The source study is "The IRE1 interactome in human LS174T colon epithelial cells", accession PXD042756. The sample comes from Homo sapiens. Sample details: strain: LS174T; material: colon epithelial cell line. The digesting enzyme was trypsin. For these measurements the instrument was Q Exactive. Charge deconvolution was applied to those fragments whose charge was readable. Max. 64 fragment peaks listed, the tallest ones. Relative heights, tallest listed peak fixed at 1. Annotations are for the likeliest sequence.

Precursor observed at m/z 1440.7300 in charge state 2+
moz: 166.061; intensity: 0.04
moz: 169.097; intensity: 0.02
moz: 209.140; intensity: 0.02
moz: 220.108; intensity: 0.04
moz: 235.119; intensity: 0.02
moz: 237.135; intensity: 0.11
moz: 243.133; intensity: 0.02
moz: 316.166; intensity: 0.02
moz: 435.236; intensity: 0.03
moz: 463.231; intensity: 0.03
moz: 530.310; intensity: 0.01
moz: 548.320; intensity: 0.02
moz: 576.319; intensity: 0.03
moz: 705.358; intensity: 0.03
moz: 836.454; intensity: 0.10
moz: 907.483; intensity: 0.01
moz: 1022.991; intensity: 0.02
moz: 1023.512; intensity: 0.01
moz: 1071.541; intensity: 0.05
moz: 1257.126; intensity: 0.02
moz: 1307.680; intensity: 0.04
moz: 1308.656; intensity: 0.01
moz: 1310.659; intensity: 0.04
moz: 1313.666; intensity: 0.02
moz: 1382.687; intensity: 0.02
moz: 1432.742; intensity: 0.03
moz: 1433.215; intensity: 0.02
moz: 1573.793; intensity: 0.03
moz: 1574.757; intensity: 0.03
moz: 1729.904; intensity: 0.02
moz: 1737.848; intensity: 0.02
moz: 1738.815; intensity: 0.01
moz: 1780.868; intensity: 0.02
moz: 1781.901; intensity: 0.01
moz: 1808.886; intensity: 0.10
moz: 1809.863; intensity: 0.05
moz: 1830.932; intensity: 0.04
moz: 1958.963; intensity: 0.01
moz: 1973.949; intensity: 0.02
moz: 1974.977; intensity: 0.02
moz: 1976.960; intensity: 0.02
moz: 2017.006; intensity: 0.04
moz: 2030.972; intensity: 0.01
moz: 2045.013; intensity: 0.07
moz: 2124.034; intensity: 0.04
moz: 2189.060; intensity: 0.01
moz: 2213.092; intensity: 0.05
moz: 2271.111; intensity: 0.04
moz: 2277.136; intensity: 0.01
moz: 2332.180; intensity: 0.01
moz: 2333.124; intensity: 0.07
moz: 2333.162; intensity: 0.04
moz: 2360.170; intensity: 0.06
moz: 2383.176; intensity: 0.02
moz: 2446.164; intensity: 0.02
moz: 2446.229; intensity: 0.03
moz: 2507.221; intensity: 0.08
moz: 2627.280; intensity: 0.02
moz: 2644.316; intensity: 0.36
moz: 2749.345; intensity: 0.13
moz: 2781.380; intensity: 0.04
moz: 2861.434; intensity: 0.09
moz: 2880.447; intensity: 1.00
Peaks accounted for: 169.097 is int(AP) | 209.140 is a2 | 235.119 is int(HP) | 237.135 is b2 | 243.133 is y2-18 | 316.166 is int(PAF) | 435.236 is b4 | 463.231 is int(PAFF) | 530.310 is b5-18 | 548.320 is b5 | 576.319 is int(PAFFL) | 705.358 is int(PAFFLE) | 836.454 is y7 | 907.483 is y8 | 1022.991 is b20^2 | 1071.541 is b21^2 | 1307.680 is b13 | 1310.659 is b25^2 | 1313.666 is y25-18^2 | 1382.687 is y26-17^2 | 1573.793 is y14 | 1729.904 is y15 | 1830.932 is y16 | 1973.949 is b19 | 2017.006 is a20 | 2045.013 is b20 | 2124.034 is b21-18 | 2189.060 is y20 | 2213.092 is b22 | 2333.124 is y22 | 2360.170 is b23 | 2446.229 is y23 | 2507.221 is b24 | 2627.280 is y25-17 | 2644.316 is y25 | 2749.345 is b26 | 2781.380 is y26 | 2880.447 is parent
Candidates, best first:
1. VHPTLGSGTAETRPPENTQAPAFFLEL (99%)
Modifications: none
Elemental formula: C129H198N34O41
Matched intensity: 79%
Cleavages seen: 16 of 26
Source protein: Serine/threonine-protein kinase/endoribonuclease IRE2 (ERN2, Q76MJ5)
Location: 376-402
Measured neutral mass: 2879.445 Da